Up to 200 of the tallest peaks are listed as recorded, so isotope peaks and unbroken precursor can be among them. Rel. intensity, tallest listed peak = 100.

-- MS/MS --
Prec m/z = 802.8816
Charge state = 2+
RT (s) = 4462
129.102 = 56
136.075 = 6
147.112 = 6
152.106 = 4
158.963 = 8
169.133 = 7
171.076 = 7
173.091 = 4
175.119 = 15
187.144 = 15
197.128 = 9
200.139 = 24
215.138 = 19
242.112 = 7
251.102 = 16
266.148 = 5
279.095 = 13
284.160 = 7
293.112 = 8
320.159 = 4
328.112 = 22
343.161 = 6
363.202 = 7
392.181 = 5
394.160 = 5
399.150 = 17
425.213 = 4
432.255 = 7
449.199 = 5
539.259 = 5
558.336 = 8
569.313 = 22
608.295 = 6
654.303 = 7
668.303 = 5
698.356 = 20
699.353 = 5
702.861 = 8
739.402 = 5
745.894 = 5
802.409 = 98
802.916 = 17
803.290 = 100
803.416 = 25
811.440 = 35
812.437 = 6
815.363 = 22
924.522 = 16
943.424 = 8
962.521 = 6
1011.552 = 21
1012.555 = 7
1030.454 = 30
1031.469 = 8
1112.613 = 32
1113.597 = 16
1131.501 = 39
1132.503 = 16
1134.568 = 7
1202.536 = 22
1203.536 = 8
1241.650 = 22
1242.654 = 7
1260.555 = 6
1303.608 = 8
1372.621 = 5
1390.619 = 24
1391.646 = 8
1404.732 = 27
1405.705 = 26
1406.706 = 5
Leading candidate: LTSTATSQFENYSR - 99%
Formula: C68H105N19O26
Monoisotopic mass: 1603.7478 Da
Explained intensity: 24%
Bond coverage: 10 of 13
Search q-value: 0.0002
Protein: Negative regulator of sporulation PMD1 (PMD1, P32634)
Position in protein: 541-554
Taxon: Saccharomyces cerevisiae
Precursor neutral mass: 1603.749 Da
Fragment ions: y1 175.119 | y3 425.213 | y4 539.259 | y5 668.303 | y6 815.363 | y7 943.424 | y8 1030.454 | y9 1131.501 | y10 1202.536 | y12 1390.619 | b2 215.138 | y12-H2O 1372.621 | b2-H2O 197.128 | b3-H2O 284.160 | a2 187.144 | imm. Y 136.075 | y9 M+1 1132.503 | y10 M+1 1203.536

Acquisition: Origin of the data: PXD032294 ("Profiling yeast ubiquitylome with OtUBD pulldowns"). Species: Saccharomyces cerevisiae. Conditions of this sample: material: whole cell lysate, affinity pulldown eluate; medium: YPD; time: mid-exponential phase. Digest: trypsin. Instrument for these spectra: Q Exactive.